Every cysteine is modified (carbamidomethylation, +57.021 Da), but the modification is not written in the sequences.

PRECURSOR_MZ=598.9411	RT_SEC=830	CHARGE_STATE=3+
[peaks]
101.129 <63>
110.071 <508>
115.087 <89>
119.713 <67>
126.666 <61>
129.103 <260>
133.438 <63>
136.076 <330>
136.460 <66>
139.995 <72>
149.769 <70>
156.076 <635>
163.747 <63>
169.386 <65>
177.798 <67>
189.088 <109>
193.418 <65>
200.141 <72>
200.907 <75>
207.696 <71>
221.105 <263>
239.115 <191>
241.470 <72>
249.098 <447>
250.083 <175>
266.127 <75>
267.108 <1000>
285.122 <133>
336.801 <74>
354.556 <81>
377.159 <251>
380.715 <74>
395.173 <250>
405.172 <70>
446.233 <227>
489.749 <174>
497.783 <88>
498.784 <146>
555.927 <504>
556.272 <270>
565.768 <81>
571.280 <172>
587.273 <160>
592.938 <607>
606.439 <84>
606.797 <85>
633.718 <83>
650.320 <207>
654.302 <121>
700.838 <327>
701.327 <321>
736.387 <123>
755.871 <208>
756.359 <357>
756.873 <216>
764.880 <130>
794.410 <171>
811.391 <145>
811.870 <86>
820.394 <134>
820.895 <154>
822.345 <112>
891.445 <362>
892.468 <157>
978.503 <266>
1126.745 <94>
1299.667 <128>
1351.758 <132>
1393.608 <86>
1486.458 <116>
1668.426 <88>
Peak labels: 110.071 (immonium H), 136.076 (immonium Y), 156.076 (y1), 189.088 (TS internal), 239.115 (a2), 249.098 (b2-H2O), 266.127 (HQ internal), 267.108 (b2), 285.122 (y2), 377.159 (b3-H2O), 395.173 (b3), 446.233 (y8^2+), 489.749 (y9^2+), 571.280 (y10^2+), 592.938 (parent-H2O^3+), 606.797 (y11^2+), 650.320 (y12^2+), 654.302 (b12-H2O^2+), 700.838 (y13^2+), 755.871 (b14^2+), 756.359 (y14-NH3^2+), 764.880 (y14^2+), 794.410 (y7), 811.391 (b15-H2O^2+), 811.870 (b15-NH3^2+), 820.394 (b15^2+), 820.895 (b15^2+ M+1), 891.445 (y8), 978.503 (y9)
Proposed sequence: EHQTSAYSPPRAGQEH
How sure: 99%
PTMs: none | Elemental formula: C75H111N25O27 | Mass error: -3.7 ppm | Backbone bonds with an ion: 10 of 15 | Protein's organism: Homo sapiens | Precursor neutral mass: 1793.801 Da

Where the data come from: The analysed material came from Homo sapiens. These are HCD spectra.